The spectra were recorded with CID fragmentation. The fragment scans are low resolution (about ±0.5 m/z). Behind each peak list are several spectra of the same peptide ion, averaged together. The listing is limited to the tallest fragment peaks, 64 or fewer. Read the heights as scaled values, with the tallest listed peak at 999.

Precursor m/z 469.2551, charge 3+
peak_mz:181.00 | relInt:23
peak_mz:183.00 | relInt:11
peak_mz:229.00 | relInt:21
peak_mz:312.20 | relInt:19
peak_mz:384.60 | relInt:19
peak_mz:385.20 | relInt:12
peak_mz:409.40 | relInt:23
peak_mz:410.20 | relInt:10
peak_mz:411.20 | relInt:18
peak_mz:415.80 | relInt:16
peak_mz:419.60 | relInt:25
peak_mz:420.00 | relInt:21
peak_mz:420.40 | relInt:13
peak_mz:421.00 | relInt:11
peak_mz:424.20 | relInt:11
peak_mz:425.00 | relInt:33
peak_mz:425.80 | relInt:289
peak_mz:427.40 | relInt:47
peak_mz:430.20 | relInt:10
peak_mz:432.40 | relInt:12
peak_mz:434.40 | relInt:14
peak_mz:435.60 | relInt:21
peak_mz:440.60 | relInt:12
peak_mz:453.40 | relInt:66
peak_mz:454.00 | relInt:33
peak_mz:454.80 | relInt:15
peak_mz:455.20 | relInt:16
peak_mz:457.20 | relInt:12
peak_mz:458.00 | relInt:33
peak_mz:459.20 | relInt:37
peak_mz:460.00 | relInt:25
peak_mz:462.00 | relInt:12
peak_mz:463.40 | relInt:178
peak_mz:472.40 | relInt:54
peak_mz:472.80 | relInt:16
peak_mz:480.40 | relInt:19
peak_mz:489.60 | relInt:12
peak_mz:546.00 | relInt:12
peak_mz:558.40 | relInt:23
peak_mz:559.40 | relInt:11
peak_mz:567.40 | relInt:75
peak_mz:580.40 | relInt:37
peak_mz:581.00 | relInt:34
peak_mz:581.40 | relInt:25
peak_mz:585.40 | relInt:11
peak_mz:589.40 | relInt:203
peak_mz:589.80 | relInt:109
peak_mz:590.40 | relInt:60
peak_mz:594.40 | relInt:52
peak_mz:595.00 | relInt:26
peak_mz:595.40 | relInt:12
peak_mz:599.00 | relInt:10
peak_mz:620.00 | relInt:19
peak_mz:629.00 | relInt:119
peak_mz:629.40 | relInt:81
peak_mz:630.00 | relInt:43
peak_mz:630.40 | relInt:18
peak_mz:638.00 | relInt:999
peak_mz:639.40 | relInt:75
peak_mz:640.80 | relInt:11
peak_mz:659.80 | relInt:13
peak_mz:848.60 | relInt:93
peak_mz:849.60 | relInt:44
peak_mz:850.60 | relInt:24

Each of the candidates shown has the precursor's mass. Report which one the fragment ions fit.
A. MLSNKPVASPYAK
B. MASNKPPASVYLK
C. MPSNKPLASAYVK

Answer: C (MPSNKPLASAYVK). The matched b and y ions number 6 for A, 4 for B and 16 for C.

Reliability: very strong, 99%
Fragment ions:
- y3, 409.40
- y8^2, 425.00
- y12^3, 425.80
- b5, 558.40
- b5 13C, 559.40
- y5, 567.40
- y11^2, 589.40
- y12-H2O^2, 629.00
- y12^2, 638.00
- y8, 848.60
- y8 13C, 849.60